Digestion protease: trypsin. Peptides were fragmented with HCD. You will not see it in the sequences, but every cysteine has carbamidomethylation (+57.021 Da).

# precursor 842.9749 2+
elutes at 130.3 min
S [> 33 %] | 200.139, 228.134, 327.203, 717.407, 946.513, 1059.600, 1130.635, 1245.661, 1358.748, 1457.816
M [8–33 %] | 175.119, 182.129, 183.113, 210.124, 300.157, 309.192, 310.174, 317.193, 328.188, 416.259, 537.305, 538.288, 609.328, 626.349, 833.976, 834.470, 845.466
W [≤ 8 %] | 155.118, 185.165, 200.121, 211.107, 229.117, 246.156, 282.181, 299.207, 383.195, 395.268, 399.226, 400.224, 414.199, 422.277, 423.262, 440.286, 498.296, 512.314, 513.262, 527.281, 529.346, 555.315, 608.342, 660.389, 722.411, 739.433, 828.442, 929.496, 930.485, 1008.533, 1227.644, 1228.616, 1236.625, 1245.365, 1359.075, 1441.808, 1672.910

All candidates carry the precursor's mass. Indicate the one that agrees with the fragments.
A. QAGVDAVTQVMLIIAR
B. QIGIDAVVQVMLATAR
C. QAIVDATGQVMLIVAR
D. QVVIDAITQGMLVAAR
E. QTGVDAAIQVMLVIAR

Candidate D. b and y ions matched in the spectrum: 2 for A, 4 for B, 4 for C, 20 for D and 3 for E.

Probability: 99%
Interpreted peaks: {"946.51": "y9", "1245.66": "y12", "1358.75": "y13", "228.13": "b2", "1059.60": "y10", "200.14": "a2", "1457.82": "y14", "1130.64": "y11", "327.20": "b3", "717.41": "y7", "845.47": "y8", "309.19": "b3-H2O", "210.12": "b2-H2O", "317.19": "y3", "537.31": "b5-H2O", "310.17": "b3-NH3", "538.29": "b5-NH3", "833.98": "prec-H2O(2+)", "328.19": "int VID", "626.35": "b6", "416.26": "y4", "300.16": "int IDA", "175.12": "y1", "609.33": "b6-NH3", "529.35": "y5", "423.26": "b4-NH3", "399.23": "int VIDA", "828.44": "y8-NH3", "246.16": "y2", "440.29": "b4", "660.39": "y6", "422.28": "b4-H2O", "608.34": "b6-H2O", "211.11": "b2-NH3", "929.50": "y9-NH3", "555.32": "b5", "1008.53": "b10-NH3", "229.12": "int ID", "739.43": "b7", "722.41": "b7-NH3", "1227.64": "y12-H2O", "299.21": "a3", "512.31": "y5-NH3"}